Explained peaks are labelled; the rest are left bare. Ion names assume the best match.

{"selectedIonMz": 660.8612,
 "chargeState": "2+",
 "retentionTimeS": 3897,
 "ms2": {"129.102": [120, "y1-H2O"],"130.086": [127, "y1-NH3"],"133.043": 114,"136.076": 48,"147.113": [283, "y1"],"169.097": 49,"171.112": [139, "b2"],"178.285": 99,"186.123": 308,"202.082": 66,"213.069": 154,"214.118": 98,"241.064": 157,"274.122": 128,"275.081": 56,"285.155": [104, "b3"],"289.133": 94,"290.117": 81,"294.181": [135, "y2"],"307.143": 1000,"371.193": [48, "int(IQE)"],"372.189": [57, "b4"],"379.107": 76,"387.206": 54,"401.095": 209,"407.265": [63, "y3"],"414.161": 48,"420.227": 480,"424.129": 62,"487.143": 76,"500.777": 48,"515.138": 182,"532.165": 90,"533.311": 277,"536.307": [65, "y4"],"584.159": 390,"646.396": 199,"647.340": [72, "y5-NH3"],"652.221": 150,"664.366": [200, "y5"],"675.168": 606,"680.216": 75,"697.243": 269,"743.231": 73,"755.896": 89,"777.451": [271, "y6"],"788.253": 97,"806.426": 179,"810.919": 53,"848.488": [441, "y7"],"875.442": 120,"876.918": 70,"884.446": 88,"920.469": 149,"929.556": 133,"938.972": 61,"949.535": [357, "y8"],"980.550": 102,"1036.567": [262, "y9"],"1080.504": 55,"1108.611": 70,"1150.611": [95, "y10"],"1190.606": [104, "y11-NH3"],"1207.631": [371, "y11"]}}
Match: IGNSTAIQELFK
Certainty: confident
Chemical formula: C59H97N15O19
Calculated mass: 1319.7085 Da
Precursor mass error: -0.5 ppm
Explained intensity: 32%
Precursor neutral mass: 1319.708 Da
Termini: one end was not made by the enzyme

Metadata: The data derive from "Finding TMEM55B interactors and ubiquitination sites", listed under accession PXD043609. Sample from Homo sapiens. Sample conditions: strain: U2OS; material: cells; genotype: overexpression of TMEM55B-GFP; extract: GFP immunoprecipitation, gel bands. enzyme=trypsin. Spectra were acquired by HCD fragmentation; the instrument was Orbitrap Fusion Lumos.